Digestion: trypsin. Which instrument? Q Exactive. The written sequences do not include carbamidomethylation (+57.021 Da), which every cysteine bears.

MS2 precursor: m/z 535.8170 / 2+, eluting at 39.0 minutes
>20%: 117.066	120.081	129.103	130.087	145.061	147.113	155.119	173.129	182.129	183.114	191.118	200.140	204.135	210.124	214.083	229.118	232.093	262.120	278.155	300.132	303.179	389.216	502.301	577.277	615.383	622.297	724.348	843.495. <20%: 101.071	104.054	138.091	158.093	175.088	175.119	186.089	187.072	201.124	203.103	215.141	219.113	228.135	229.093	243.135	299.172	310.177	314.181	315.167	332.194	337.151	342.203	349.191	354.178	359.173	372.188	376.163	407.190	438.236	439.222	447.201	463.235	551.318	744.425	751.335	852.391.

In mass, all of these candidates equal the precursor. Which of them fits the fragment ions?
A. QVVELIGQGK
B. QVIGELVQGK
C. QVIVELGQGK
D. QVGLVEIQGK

A
In terms of matched b and y ions, the counts are 9 for A, 5 for B, 7 for C and 5 for D.

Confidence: 99%
Peaks accounted for: {"y1": 147.113, "y2": 204.135, "y3": 332.194, "y4": 389.216, "y5": 502.301, "y6": 615.383, "y7": 744.425, "y8": 843.495, "b2": 228.135, "y1-H2O": 129.103, "y1-NH3": 130.087, "y3-H2O": 314.181, "y3-NH3": 315.167, "y4-NH3": 372.188, "b2-H2O": 210.124, "b3-NH3": 310.177, "b4-H2O": 438.236, "b4-NH3": 439.222, "b5-H2O": 551.318, "a1": 101.071, "a2": 200.140, "IGQ internal": 299.172, "VEL internal": 342.203}
Apparently also in the isolation window: AFTEGFDAGR, charge 2, m/z 535.75; its peaks: y1 175.119, b2 219.113, y3 303.179, y6 622.297, y7 751.335, y8 852.391